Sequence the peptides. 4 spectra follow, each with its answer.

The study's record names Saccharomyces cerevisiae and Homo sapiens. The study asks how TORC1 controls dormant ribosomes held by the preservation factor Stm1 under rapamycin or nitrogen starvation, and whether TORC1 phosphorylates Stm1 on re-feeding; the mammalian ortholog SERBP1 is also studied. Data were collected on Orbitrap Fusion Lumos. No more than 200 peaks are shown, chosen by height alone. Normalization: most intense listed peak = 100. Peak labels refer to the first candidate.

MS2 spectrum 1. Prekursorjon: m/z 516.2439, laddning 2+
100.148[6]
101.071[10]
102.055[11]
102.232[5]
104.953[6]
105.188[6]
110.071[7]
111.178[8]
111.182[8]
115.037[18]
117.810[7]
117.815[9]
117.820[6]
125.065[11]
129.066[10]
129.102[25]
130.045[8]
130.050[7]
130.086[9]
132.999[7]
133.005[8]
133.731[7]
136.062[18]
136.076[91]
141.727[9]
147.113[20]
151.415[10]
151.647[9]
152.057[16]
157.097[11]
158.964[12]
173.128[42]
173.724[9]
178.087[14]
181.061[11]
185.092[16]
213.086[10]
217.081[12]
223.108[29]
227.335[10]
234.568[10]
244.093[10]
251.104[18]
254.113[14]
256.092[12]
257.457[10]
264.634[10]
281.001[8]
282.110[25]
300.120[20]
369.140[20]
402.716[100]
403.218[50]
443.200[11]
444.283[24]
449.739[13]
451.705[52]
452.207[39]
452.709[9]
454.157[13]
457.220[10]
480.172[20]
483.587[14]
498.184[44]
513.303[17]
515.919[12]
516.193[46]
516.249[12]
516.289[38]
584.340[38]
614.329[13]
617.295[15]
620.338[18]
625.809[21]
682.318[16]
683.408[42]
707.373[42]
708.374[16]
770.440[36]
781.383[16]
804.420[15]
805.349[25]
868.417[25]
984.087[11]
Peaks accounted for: y1 (147.113), y4 (444.283), y6 (682.318), y7 (781.383), y8 (868.417), b2 (251.104), y1-H2O (129.102), y1-NH3 (130.086), y5-H3PO4 (513.303), y6-H3PO4 (584.340), y7-H3PO4 (683.408), y8-H3PO4 (770.440), a2 (223.108), precursor++ (516.249), imm(Y) (136.076)
Best candidate: YSVAS[Phospho]PLSK (98%)

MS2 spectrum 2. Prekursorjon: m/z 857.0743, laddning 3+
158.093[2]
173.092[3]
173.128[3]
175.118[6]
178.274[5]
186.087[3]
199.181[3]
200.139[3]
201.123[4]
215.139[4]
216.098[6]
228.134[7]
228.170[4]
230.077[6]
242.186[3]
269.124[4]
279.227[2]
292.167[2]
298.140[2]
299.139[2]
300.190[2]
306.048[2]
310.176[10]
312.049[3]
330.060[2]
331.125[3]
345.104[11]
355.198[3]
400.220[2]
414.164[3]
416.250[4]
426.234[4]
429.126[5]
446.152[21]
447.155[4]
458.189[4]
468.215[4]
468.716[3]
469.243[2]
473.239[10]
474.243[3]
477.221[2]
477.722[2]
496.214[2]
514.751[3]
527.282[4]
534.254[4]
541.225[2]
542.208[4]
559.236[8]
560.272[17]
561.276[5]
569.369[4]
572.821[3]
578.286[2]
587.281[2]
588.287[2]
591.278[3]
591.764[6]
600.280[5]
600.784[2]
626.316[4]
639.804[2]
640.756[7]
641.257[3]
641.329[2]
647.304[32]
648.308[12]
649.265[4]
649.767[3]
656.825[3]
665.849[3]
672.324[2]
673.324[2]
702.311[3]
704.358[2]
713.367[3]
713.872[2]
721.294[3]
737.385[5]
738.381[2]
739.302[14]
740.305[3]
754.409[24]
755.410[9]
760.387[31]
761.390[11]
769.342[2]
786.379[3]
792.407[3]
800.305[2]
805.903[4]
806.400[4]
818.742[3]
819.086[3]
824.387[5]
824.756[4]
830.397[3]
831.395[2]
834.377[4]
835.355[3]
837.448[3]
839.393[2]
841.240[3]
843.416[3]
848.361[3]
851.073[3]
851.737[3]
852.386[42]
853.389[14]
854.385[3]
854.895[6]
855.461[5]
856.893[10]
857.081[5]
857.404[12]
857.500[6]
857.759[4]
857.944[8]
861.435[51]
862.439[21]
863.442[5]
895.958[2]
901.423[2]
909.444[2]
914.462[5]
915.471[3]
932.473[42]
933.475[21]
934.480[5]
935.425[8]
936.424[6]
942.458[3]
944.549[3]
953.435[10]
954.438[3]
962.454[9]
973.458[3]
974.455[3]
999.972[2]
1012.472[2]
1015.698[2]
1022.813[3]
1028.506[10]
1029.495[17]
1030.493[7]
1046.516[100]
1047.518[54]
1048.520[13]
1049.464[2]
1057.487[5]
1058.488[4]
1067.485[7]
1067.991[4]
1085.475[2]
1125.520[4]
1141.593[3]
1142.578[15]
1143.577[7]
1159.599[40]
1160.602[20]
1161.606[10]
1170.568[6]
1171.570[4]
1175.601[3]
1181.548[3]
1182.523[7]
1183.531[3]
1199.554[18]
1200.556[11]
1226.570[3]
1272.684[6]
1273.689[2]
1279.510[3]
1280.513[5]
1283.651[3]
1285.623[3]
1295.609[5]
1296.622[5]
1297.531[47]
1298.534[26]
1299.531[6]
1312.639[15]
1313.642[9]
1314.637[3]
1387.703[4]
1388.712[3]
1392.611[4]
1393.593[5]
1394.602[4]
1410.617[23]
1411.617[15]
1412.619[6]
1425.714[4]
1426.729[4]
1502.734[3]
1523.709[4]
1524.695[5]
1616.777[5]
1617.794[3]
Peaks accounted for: y2 (310.176), y3 (473.239), y4 (560.272), y5 (647.304), y6 (760.387), y7 (861.435), y8 (932.473), y9 (1046.516), y10 (1159.599), y11 (1272.684), y12 (1387.703), y13 (1502.734), y14 (1616.777), b2 (228.170), b6 (739.302), b7 (852.386), b8 (953.435), b8++ (477.221), b9 (1067.485), b11 (1297.531), b11++ (649.265), b12 (1410.617), b13 (1523.709), b15++ (854.895), y2-H2O (292.167), y8-H2O (914.462), y9-H2O (1028.506), y9-NH3 (1029.495), y9-H2O++ (514.751), y10-H2O (1141.593), y10-NH3 (1142.578), b4-H3PO4 (426.234), b5-H3PO4 (527.282), b6-H3PO4 (641.329), b6-H2O (721.294), b7-H3PO4 (754.409), b7-H2O (834.377), b7-NH3 (835.355), b8-H3PO4 (855.461), b8-H2O (935.425), b8-H2O++ (468.215), b9-H2O (1049.464), b11-H3PO4 (1199.554), b11-H2O (1279.510), b11-NH3 (1280.513), b11-H3PO4++ (600.280), b11-NH3++ (640.756), b12-H3PO4 (1312.639), b12-H2O (1392.611), b12-NH3 (1393.593), b12-H3PO4++ (656.825), b13-H3PO4 (1425.714), b13-H3PO4++ (713.367), b15-H3PO4++ (805.903), a7 (824.387), precursor-H2O+++ (851.073), precursor+++ (857.081), NA-CO internal (158.093), AT internal (173.092), LS-CO internal (173.128), NA internal (186.087), NI-CO internal (200.139), LS internal (201.123), IT internal (215.139), TN internal (216.098), NI internal (228.134), ND internal (230.077), TND internal (331.125), NDD internal (345.104), LNAT internal (400.220), SYY internal (414.164), TNDD internal (446.152), NDDL internal (458.189), TNDD internal isotope (447.155), b8-H2O++ isotope (468.716), y3 isotope (474.243), b8++ isotope (477.722), y4 isotope (561.276), b11-H3PO4++ isotope (600.784), b11-NH3++ isotope (641.257), y5 isotope (648.308), b11++ isotope (649.767), b13-H3PO4++ isotope (713.872), b6 isotope (740.305), b7-H3PO4 isotope (755.410), y6 isotope (761.390), b15-H3PO4++ isotope (806.400), b7 isotope (853.389), b7 2nd isotope (854.385), precursor+++ isotope (857.404), y7 isotope (862.439), y7 2nd isotope (863.442), y8-H2O isotope (915.471), y8 isotope (933.475), y8 2nd isotope (934.480), b8-H2O isotope (936.424), b8 isotope (954.438), y9-NH3 isotope (1030.493), y9 isotope (1047.518), y9 2nd isotope (1048.520), y10-NH3 isotope (1143.577), y10 isotope (1160.602), y10 2nd isotope (1161.606), b11-H3PO4 isotope (1200.556), y11 isotope (1273.689), b11 isotope (1298.534), b11 2nd isotope (1299.531), b12-H3PO4 isotope (1313.642), b12-H3PO4 2nd isotope (1314.637), y12 isotope (1388.712), b12-NH3 isotope (1394.602), b12 isotope (1411.617), b12 2nd isotope (1412.619), b13-H3PO4 isotope (1426.729), b13 isotope (1524.695), y14 isotope (1617.794)
Best candidate: KVS[Phospho]ETNITNDDLLNATLSSYYK (85%) or KVSET[Phospho]NITNDDLLNATLSSYYK (10%)
These differ only in where the modification sits.

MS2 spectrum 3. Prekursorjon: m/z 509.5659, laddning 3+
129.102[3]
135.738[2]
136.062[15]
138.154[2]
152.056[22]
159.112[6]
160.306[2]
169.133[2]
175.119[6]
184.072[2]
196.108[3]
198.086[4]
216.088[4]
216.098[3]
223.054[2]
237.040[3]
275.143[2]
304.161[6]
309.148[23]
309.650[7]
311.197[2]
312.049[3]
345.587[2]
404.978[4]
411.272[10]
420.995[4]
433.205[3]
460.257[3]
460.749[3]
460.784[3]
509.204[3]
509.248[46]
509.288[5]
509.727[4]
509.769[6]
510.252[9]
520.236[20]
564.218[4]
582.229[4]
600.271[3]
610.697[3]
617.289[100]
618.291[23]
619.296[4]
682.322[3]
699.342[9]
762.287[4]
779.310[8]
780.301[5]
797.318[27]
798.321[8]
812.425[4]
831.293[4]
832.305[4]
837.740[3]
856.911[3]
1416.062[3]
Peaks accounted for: y1 (175.119), y2 (304.161), y3 (433.205), y4 (520.236), y5 (617.289), y5++ (309.148), b5 (582.229), b7 (797.318), b5-H2O (564.218), b7-H3PO4 (699.342), b7-H2O (779.310), b8-H3PO4 (812.425), TN-H2O internal (198.086), TN internal (216.098), y5++ isotope (309.650), y5 isotope (618.291), y5 2nd isotope (619.296), b7-H2O isotope (780.301), b7 isotope (798.321)
Best candidate: KNS[Phospho]ATTNLPSEER (85%) or KNSAT[Phospho]TNLPSEER (15%)
These differ only in where the modification sits.

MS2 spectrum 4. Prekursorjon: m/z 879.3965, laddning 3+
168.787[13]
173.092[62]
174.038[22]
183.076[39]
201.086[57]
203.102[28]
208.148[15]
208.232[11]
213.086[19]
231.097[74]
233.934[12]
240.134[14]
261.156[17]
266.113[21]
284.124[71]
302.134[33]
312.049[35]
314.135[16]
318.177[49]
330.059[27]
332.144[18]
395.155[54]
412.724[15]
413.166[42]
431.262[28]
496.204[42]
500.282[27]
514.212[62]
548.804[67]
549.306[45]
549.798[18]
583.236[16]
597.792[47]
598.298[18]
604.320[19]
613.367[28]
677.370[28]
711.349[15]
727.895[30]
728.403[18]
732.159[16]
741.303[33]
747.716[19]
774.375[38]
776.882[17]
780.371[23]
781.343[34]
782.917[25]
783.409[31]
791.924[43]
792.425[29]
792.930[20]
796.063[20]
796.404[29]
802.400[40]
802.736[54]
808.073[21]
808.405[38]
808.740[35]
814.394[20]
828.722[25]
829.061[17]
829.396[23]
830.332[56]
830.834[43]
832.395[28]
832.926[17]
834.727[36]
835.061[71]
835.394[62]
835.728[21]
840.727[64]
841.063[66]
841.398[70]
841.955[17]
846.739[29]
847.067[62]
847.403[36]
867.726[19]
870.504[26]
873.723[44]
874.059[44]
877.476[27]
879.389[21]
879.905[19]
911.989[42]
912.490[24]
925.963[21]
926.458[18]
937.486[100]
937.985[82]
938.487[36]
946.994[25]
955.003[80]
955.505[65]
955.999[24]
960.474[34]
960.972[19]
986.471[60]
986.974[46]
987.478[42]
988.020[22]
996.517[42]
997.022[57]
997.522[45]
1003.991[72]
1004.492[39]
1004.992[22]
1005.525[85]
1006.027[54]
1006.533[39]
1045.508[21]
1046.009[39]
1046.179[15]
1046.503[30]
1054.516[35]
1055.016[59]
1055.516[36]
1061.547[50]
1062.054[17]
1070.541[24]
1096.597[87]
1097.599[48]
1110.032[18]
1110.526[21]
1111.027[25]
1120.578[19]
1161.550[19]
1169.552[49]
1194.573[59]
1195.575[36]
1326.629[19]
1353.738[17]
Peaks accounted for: y2 (261.156), y3 (318.177), y4 (431.262), y6 (711.349), y10 (1194.573), y10++ (597.792), y13++ (776.882), y16++ (925.963), b2 (201.086), b3 (302.134), y5-H3PO4 (500.282), y6-H3PO4 (613.367), y8-H3PO4 (870.504), y10-H3PO4 (1096.597), y10-H3PO4++ (548.804), y12-H3PO4 (1353.738), y12-H3PO4++ (677.370), y13-H3PO4++ (727.895), y14-H3PO4++ (791.924), y14-NH3++ (832.395), y17-H3PO4++ (960.474), y18-H3PO4++ (1003.991), y19-H3PO4++ (1054.516), y21-H3PO4++ (1169.552), b2-H2O (183.076), b3-H2O (284.124), b4-H2O (413.166), b5-H2O (514.212), a2 (173.092), precursor-H3PO4+++ (846.739), precursor-NH3+++ (873.723), precursor+++ (879.389), TE-CO internal (203.102), TE-H2O internal (213.086), TE internal (231.097), TET-H2O internal (314.135), TET internal (332.144), y10-H3PO4++ isotope (549.306), y10-H3PO4++ 2nd isotope (549.798), y10++ isotope (598.298), y13-H3PO4++ isotope (728.403), y14-H3PO4++ isotope (792.425), y14-H3PO4++ 2nd isotope (792.930), precursor-H3PO4+++ isotope (847.067), precursor-H3PO4+++ 2nd isotope (847.403), precursor-NH3+++ isotope (874.059), y16++ isotope (926.458), y17-H3PO4++ isotope (960.972), y18-H3PO4++ isotope (1004.492), y18-H3PO4++ 2nd isotope (1004.992), y19-H3PO4++ isotope (1055.016), y19-H3PO4++ 2nd isotope (1055.516), y10-H3PO4 isotope (1097.599), y10 isotope (1195.575)
Best candidate: EATETSS[Phospho]AVQTKEPEEKIS[Phospho]IGNK (85%) or EATETS[Phospho]SAVQTKEPEEKIS[Phospho]IGNK (10%)
These differ only in where the modification sits.